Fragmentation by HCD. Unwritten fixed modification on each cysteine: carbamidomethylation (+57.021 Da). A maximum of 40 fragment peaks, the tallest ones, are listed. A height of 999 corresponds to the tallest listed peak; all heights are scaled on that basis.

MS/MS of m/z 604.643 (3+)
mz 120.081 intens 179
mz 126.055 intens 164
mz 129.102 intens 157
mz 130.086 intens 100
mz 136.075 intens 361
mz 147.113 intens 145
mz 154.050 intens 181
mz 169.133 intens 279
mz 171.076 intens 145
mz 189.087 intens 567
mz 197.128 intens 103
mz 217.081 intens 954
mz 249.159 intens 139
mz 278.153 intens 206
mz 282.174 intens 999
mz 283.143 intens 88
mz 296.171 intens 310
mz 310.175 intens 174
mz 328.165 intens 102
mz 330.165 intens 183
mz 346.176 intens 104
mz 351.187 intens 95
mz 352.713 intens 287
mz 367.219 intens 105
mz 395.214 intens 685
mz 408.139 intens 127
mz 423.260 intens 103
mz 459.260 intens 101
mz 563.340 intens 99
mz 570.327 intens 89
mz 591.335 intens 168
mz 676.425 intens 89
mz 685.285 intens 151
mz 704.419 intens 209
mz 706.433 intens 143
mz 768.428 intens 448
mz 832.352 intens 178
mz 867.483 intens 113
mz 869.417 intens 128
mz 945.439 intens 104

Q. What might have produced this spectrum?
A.
  RTHPVLYLFYEDMK (prob. 0.99)

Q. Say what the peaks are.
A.
* 120.081 = imm(F)
* 129.102 = y1-H2O
* 130.086 = y1-NH3
* 136.075 = imm(Y)
* 147.113 = y1
* 278.153 = y2
* 296.171 = b5 2+
* 352.713 = b6 2+
* 367.219 = a3
* 395.214 = b3
* 408.139 = YED internal
* 563.340 = a5
* 591.335 = b5
* 676.425 = a6
* 685.285 = y5
* 704.419 = b6
* 832.352 = y6
* 867.483 = b7
* 945.439 = y7

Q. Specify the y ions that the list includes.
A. y1, y2, y5, y6 and y7.

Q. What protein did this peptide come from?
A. Sulfotransferase 1A1 (SULT1A1, P50225), residues 184 to 197; number of other genes with the same peptide: 3.

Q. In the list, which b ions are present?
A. b3, b5, b6 and b7.

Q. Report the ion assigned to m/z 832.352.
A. m/z 832.352: y6, the last 6 residues (FYEDMK), charge 1+.